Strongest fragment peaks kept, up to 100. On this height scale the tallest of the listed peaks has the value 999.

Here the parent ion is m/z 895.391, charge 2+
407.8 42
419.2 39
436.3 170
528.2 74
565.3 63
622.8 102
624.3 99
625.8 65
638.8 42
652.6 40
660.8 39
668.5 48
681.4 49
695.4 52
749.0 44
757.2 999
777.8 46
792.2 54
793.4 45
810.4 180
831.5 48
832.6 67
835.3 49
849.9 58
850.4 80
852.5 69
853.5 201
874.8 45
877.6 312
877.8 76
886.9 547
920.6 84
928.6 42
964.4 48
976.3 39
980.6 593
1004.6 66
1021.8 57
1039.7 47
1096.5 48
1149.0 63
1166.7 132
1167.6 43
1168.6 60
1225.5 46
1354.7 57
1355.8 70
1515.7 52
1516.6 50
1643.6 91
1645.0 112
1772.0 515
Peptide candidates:
1) FEMTDADKTWEC[Carbamidomethyl]EK [confident]
Molecular formula: C76H112N18O28S2 | Calculated mass: 1788.7335 Da | Bonds covered: 8 of 13 | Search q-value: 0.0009 | Neutral mass: 1788.767 Da
Matched peaks: y12++ = 757.2, y7 = 980.6, b7 = 810.4, y3 = 436.3, y9 = 1166.7, b5 = 624.3, b13 = 1643.6, b8-H2O = 920.6, y6 = 852.5, y4 = 565.3, b11 = 1354.7, b6 = 695.4, y6-NH3 = 835.3, b10 = 1225.5, y9 isotope = 1167.6, y3-NH3 = 419.2

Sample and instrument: Sampled organism(s): Desulfonema limicola str. Jadebusen. The sample: strain: Jadebusen; material: cells; extract: whole-cell urea/thiourea lysate, tryptic in-solution digest (shotgun). The proteins had been digested by trypsin. Measured on Bruker Daltonics amaZon series. Expect fragment mass errors of up to 0.5 m/z.